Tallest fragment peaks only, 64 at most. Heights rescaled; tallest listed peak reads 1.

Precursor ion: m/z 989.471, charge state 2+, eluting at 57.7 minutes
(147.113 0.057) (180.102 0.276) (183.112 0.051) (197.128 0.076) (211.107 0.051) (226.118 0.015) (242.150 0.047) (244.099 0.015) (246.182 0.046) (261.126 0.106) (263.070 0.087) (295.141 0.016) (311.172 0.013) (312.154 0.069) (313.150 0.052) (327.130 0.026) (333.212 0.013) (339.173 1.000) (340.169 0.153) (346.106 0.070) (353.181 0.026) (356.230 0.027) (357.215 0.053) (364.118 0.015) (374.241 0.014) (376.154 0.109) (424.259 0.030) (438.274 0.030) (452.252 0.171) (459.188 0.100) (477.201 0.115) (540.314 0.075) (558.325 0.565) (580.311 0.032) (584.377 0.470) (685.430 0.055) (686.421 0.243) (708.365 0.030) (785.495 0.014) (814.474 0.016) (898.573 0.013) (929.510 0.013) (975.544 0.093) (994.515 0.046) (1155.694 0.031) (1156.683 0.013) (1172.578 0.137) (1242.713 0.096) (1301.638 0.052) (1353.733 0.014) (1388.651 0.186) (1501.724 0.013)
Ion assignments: 147.11 y(1) +K; 246.18 y(2) +V; 374.24 y(3) +Q; 584.38 y(5) +PL; 685.43 y(6) +T; 814.47 y(7) +E; 929.51 y(8) +D; 1172.58 y(11) +GGE; 1301.64 y(12) +E; 1388.65 y(13) +S; 1501.72 y(14) +L; 261.13 b(2) +LM(+15.99); 376.15 b(3) +D; 477.20 b(4) +T; 356.23 y(3)-H2O; 357.22 y(3)-NH3; 197.13 b(2)-CH4SO; 312.15 b(3)-CH4SO; 459.19 b(4)-H2O; 346.11 int. M(+15.99)DT-H2O; 364.12 int. M(+15.99)DT; 438.27 int. PLQV
ID: LM(+15.99)DTLSEGGEDETPLQVK
Confidence in the match: 99%
Close rivals: -
Modified residues: oxidation on M2 | Matched intensity: 36% | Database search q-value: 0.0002 | Observed mass: 1976.927 Da

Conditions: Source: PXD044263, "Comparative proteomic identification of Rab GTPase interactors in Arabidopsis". The analysed material came from Arabidopsis thaliana. Recorded for this sample: strain: Col-0; material: roots; treatment: naphthyl acetic acid; dose: 5 µM; time: 3 days after treatment (17 days growth); medium: 0.3x Murashige and Skoog, 1% sucrose, liquid; extract: anti-GFP co-immunoprecipitation of crosslinked microsomes. Enzyme used for proteolysis: trypsin. Instrument of acquisition: Q Exactive.